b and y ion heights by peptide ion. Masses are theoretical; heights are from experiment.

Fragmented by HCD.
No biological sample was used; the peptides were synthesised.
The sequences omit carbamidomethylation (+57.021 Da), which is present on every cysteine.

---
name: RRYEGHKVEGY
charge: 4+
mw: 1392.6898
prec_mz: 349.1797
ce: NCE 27
mz: [182.081, 239.103, 267.137, 303.161, 309.835, 331.672, 342.858, 385.872, 400.202, 404.879, 464.249, 513.783, 578.305, 595.309, 662.337, 799.396]
y: [639, 120, 120, 80, 450, 100, 420, 190, 999, 639, 619, 70, 30, 50, 30, 40]
ann: ["y1", "y2", "b6^3", "b4^2", "b7^3", "b5^2", "b8^3", "b9^3", "b6^2", "b10^3", "b7^2", "b8^2", "b9^2", "y5", "b5", "b6"]

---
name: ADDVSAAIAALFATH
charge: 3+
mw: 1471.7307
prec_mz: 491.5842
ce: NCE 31
mz: [156.077, 187.071, 238.119, 257.124, 294.661, 302.098, 328.162, 401.167, 475.230, 488.199, 559.236, 588.314, 630.273, 659.351, 730.388, 743.357, 814.394, 843.472, 885.431, 914.509]
y: [999, 220, 80, 559, 110, 240, 360, 60, 909, 40, 230, 559, 430, 490, 599, 190, 110, 80, 40, 40]
ann: ["y1", "b2", "y4^2", "y2", "y5^2", "b3", "y3", "b4", "y4", "b5", "b6", "y5", "b7", "y6", "y7", "b8", "b9", "y8", "b10", "y9"]

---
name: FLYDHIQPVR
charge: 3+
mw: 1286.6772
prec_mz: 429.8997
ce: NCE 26
mz: [175.119, 261.160, 371.240, 375.224, 424.223, 432.738, 499.299, 514.270, 570.812, 612.383, 676.309, 749.442, 864.469]
y: [60, 80, 190, 320, 20, 170, 210, 999, 480, 200, 20, 60, 50]
ann: ["y1", "b2", "y3", "y6^2", "b3", "y7^2", "y4", "y8^2", "y9^2", "y5", "b5", "y6", "y7"]

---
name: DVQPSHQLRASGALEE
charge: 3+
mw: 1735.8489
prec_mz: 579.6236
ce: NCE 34
mz: [148.060, 215.103, 277.103, 343.161, 531.278, 566.797, 610.313, 638.823, 664.305, 674.342, 697.855, 730.884, 792.363, 795.405, 905.448, 1347.676]
y: [999, 230, 70, 150, 30, 20, 40, 170, 10, 589, 10, 190, 10, 80, 10, 10]
ann: ["y1", "b2", "y2", "b3", "b9^2", "b10^2", "b11^2", "b12^2", "b6", "b13^2", "y13^2", "b14^2", "b7", "b15^2", "b8", "b13"]